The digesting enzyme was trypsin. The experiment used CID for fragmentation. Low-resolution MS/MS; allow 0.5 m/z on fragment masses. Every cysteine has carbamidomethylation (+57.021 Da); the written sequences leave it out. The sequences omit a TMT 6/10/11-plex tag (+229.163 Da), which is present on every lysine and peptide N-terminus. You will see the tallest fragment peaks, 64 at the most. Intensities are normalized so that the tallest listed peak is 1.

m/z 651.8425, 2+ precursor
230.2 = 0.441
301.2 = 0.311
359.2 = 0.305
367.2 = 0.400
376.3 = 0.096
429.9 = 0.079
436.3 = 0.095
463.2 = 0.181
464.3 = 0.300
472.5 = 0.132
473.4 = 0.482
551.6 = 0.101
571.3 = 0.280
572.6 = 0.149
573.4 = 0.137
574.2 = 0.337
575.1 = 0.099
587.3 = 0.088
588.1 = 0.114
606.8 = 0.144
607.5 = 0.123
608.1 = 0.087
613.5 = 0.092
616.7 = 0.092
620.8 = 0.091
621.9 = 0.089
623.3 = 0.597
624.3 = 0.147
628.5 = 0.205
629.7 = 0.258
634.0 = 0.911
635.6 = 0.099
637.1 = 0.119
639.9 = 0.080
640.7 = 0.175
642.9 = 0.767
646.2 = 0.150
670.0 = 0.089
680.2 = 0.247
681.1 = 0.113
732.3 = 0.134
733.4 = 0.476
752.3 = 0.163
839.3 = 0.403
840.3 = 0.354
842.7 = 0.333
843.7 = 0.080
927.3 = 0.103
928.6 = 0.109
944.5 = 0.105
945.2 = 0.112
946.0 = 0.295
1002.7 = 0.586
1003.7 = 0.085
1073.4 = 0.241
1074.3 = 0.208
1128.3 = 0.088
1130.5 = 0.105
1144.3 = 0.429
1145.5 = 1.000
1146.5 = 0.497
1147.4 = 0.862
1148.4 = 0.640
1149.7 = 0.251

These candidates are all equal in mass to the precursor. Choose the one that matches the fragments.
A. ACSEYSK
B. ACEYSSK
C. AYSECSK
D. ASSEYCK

C; AYSECSK. Per candidate, the matched b and y ions number 7 for A, 7 for B, 12 for C and 4 for D.

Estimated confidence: very strong, 99%
What each peak is:
301.2 b1
376.3 y1
436.3 a2
463.2 y2
464.3 b2
623.3 y3
624.3 y3 M+1
642.9 prec-H2O++
680.2 b4
681.1 b4 M+1
752.3 y4
839.3 y5
927.3 b6